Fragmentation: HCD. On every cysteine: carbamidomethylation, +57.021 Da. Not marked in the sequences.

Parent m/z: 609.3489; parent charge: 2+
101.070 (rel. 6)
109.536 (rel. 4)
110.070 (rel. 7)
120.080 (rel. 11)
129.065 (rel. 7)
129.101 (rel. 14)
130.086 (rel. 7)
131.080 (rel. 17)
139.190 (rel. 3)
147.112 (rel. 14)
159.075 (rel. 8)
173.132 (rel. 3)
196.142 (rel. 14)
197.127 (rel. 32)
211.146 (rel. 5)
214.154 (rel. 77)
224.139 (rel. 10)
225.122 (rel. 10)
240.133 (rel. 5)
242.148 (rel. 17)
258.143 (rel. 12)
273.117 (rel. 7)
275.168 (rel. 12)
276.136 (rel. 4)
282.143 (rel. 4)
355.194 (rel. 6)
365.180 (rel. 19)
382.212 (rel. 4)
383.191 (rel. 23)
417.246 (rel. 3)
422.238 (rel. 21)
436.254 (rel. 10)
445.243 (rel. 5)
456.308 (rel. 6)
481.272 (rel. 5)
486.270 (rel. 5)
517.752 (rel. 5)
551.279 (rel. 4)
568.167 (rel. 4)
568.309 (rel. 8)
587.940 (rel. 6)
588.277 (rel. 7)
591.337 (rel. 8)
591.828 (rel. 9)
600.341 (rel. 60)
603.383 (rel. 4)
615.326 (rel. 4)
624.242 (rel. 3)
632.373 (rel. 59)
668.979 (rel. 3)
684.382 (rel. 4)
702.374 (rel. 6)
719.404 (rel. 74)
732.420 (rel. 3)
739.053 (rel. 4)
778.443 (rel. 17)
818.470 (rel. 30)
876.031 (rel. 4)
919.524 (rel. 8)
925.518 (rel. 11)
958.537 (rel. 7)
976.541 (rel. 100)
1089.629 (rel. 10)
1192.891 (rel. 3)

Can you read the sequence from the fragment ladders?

The precursor, m/z 609.3489 with charge state 2+, has neutral mass 1216.683 Da.

Reading from the C-terminal end, the y series starts at water plus a proton (19.018):
y1 147.112: +128.094 = K
y2 275.168: +128.056 = Q
y3 422.238: +147.070 = F
y5 632.373: +210.135 = a gap consistent with L/I + P
y6 719.404: +87.031 = S
y7 818.470: +99.066 = V
y8 919.524: +101.054 = T
y9 976.541: +57.017 = G
y10 1089.629: +113.088 = L/I
The whole peptide (MH+) lies 128.06 above the last y ion, matching Q

From these steps alone: QLGTVS[gap 210.135]FQK. L stands for leucine or isoleucine, which have the same mass.

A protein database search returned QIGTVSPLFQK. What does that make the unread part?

Gap 210.135 -> PL (210.137)
Peptide mass: 1216.682 Da (calculated).

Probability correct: 0.99
Fragment ions:
101.070	a1
120.080	immonium F
129.101	y1-H2O
130.086	y1-NH3
131.080	int(GT-CO)
147.112	y1
159.075	int(GT)
214.154	a2
224.139	b2-H2O
225.122	b2-NH3
242.148	b2
258.143	y2-NH3
275.168	y2
282.143	b3-NH3
383.191	b4-NH3
422.238	y3
445.243	int(SPLF)
481.272	b5-H2O
486.270	int(PLFQ)
568.309	b6-H2O
600.341	precursor-H2O^2+
632.373	y5
702.374	y6-NH3
719.404	y6
778.443	b8-H2O
818.470	y7
919.524	y8
925.518	b9-H2O
958.537	y9-H2O
976.541	y9
1089.629	y10